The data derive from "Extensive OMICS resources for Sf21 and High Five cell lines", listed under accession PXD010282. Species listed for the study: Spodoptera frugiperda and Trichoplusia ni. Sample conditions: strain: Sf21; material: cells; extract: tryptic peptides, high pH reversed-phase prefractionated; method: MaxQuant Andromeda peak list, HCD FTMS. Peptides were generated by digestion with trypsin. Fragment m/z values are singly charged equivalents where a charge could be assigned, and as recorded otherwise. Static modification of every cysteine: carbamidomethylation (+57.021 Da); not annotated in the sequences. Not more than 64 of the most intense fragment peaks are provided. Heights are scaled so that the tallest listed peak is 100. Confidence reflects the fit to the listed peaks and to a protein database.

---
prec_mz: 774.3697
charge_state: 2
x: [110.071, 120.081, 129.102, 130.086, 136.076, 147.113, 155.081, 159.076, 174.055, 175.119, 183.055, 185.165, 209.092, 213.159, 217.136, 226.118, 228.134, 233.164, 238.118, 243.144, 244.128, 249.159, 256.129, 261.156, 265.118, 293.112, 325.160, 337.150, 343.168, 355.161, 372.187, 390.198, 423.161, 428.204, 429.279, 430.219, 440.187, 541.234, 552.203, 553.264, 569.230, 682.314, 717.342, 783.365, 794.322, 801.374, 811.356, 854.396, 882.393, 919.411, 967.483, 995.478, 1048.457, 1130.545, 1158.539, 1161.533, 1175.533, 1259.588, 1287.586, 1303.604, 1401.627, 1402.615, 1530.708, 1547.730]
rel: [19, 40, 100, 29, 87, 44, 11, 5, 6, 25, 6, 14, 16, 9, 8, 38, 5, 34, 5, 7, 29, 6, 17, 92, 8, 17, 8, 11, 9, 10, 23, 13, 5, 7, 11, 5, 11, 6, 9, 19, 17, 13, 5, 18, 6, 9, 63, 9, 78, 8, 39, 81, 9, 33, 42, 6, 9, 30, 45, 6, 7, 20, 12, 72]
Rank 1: AN(-nh3)RDEIEALYENK
Reliability: 0.70
Neutral mass: 1546.725 Da
Ions assigned:
129.102 y1-H2O+
130.086 y1-NH3+
136.076 imm(Y)
147.113 y1+
243.144 y2-H2O+
244.128 y2-NH3+
261.156 y2+
265.118 int. YE-CO
293.112 int. YE
325.160 b3+
372.187 y3-H2O+
390.198 y3+
423.161 b4-NH3+
440.187 b4+
541.234 a5+
552.203 b5-NH3+
553.264 y4+
569.230 b5+
682.314 b6+
783.365 a7+
794.322 b7-NH3+
811.356 b7+
854.396 a8+
882.393 b8+
967.483 a9+
995.478 b9+
1130.545 a10+
1158.539 b10+
1259.588 a11+
1287.586 b11+
1401.627 b12+
1547.730 prec+